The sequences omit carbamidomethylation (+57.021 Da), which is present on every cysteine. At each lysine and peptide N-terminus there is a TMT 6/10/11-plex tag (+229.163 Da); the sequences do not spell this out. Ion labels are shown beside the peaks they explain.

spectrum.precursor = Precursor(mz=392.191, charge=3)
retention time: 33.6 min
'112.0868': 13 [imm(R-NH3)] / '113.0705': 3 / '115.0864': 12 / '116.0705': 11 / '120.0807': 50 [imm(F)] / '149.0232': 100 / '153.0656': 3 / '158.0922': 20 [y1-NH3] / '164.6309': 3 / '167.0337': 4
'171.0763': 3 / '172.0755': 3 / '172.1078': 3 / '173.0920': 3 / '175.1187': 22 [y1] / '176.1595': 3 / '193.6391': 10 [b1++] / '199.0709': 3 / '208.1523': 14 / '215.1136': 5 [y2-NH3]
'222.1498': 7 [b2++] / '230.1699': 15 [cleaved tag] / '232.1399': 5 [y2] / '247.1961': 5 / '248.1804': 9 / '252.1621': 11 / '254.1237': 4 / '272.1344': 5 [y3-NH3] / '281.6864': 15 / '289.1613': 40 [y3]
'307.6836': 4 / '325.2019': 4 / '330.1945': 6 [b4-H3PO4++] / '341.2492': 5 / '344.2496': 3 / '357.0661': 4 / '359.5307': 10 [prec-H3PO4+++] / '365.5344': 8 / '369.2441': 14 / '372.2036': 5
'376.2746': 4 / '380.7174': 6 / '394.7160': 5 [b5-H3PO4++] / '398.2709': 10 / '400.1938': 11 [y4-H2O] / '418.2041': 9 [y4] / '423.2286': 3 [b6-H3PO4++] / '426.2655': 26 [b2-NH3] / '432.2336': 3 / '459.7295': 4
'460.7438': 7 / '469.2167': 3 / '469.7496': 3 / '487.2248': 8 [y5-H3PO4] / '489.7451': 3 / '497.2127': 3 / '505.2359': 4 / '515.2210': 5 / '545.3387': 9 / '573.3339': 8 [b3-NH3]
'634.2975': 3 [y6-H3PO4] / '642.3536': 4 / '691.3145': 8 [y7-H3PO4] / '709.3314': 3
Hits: {"RGFS[+79.9663]EGGR": 0.99}
PTMs: phosphorylation on S4; Elemental formula: C43[13C]4H77N15[15N]O17P; Matched intensity: 47%; Protein match: Sarcoplasmic/endoplasmic reticulum calcium ATPase regulator ARLN (ARLN, Q8WVX3); Protein's organism: Homo sapiens; Order taken from the database: F3-S4

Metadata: Sampled organism(s): Homo sapiens. Experimental condition: strain: KKU-100; material: biliary tract cancer cells; extract: IMAC phosphopeptide enrichment. Digestion protease: trypsin. The instrument used was Q Exactive.